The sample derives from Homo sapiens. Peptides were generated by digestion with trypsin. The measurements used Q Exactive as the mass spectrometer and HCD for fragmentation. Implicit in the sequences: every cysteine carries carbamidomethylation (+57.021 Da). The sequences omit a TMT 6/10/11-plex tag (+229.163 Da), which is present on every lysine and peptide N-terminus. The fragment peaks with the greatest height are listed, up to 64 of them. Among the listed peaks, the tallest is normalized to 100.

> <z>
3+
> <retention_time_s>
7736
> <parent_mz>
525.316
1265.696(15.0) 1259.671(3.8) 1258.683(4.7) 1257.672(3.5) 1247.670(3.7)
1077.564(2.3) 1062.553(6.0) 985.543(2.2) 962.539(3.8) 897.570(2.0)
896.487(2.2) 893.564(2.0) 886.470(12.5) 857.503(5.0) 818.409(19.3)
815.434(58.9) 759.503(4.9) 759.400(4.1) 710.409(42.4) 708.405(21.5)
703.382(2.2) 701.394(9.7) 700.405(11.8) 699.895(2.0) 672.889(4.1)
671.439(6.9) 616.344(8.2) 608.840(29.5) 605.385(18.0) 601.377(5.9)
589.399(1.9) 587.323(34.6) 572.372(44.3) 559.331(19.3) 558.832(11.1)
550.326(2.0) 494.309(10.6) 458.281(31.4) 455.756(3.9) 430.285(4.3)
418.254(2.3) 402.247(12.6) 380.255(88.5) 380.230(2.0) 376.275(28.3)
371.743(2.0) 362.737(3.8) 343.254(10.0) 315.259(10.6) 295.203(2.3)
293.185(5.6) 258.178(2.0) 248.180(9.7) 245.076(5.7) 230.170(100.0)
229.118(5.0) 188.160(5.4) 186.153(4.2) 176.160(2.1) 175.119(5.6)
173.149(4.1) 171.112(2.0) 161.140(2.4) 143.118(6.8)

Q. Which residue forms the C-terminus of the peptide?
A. Lysine, written K.

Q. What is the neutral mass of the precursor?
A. Computed: 1572.926 Da. Method: (m/z − 1.00728) × 3.

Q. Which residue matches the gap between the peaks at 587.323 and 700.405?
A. Taking the difference yields 113.082, in agreement with leucine or isoleucine (L/I), residue mass 113.084.

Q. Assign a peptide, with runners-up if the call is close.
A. IDEIDAVGRK
Posterior probability: 0.99
Lower-ranked matches: none close

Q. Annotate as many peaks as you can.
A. {"internal AV-28": 143.118, "internal AV": 171.112, "internal ID": 229.118, "tag ion": 230.170, "internal DE": 245.076, "y(2)-17(2+)": 258.178, "y(3)(2+)": 295.203, "a(1)": 315.259, "b(1)": 343.254, "y(5)-17(2+)": 371.743, "y(1)": 376.275, "y(5)(2+)": 380.255, "a(2)": 430.285, "b(2)": 458.281, "y(7)(2+)": 494.309, "y(8)(2+)": 558.832, "a(3)": 559.331, "y(3)-17": 572.372, "b(3)": 587.323, "y(3)": 589.399, "y(9)(2+)": 616.344, "y(4)-17": 671.439, "b(4)": 700.405, "y(5)": 759.503, "b(5)": 815.434, "y(6)-17": 857.503, "b(6)": 886.470, "b(7)": 985.543}